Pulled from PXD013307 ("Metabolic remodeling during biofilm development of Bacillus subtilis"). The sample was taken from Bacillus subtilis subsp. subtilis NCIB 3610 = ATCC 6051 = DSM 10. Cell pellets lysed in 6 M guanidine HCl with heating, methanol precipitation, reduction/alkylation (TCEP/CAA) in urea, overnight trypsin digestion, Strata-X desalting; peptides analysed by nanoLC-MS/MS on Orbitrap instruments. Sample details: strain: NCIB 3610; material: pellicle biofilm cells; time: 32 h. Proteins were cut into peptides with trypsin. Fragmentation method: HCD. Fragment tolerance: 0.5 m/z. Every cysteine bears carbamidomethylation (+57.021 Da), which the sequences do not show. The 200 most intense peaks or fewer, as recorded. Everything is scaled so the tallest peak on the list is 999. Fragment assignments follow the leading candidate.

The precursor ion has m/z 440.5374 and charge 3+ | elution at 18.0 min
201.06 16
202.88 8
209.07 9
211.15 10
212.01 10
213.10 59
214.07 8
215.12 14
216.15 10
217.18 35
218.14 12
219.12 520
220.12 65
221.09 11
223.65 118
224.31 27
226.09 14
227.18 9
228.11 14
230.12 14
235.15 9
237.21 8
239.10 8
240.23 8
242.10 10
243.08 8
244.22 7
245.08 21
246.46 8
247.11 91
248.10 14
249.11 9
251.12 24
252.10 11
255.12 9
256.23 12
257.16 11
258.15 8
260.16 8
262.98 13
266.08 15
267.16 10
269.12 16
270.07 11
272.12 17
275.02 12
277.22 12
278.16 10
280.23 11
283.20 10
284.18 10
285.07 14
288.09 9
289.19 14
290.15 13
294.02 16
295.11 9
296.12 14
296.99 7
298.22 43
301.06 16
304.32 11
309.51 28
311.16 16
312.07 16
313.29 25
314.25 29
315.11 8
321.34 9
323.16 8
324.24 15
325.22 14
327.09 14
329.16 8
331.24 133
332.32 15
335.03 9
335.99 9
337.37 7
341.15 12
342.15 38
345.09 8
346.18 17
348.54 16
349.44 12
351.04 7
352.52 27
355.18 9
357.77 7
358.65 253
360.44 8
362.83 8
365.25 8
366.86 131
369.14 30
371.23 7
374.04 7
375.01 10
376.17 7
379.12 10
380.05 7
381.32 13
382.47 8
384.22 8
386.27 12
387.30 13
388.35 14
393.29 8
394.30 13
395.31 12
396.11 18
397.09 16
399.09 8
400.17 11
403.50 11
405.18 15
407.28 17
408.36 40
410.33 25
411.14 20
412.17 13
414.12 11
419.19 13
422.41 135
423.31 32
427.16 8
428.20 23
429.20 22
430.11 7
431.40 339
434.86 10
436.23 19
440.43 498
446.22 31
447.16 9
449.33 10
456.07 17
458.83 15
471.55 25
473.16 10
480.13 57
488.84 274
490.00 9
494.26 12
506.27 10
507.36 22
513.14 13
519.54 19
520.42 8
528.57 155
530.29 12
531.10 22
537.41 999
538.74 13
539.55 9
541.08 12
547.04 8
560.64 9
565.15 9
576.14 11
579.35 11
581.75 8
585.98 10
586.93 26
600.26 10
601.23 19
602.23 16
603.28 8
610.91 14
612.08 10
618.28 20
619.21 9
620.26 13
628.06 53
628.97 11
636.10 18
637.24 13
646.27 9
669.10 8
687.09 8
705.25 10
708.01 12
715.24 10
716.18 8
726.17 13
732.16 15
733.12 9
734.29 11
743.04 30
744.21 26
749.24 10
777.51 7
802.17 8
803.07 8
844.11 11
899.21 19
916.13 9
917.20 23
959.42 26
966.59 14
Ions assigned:
- 219.12: a2
- 223.65: y3++
- 247.11: b2
- 314.25: y2-NH3
- 331.24: y2
- 358.65: y9+++
- 366.86: y6++
- 422.41: y7-H2O++
- 428.20: y3-H2O
- 431.40: y7++
- 446.22: y3
- 447.16: y3 M+1
- 488.84: y8++
- 528.57: y9-H2O++ or y9-NH3++
- 537.41: y9++
- 586.93: y10++
- 618.28: y5
- 619.21: y5 M+1
ID: FVPDENGDDRR
Certainty: 99%
Other contenders: none in contention
Modifications: none
Formula: C54H82N18O21
Theoretical neutral mass: 1318.5902 Da
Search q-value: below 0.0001
Observed mass: 1318.590 Da